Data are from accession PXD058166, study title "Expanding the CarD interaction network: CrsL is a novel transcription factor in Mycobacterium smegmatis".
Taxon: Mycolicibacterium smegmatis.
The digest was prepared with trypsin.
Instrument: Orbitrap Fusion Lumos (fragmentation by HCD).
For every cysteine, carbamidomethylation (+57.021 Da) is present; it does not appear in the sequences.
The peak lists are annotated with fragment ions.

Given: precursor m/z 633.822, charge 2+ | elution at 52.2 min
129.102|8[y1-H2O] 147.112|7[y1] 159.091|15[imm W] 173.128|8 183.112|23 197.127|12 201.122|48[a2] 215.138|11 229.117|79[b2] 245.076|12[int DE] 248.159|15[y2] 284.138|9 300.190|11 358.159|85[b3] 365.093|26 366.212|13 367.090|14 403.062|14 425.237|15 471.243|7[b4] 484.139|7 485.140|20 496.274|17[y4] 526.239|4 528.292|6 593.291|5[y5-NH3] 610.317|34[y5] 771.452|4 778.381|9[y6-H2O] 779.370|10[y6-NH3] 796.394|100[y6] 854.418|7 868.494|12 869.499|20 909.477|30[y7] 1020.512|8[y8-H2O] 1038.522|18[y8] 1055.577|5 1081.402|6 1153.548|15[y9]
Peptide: LDEIWNTFTK
Probability correct: 99%
Could also be: -
Share of listed intensity explained: 68%; Cleavages seen: 8 of 9; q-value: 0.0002; Protein match: DNA-directed RNA polymerase subunit beta' (rpoC, A0QS66); Protein positions: 219-228; Stretches of unproven order: T7-F8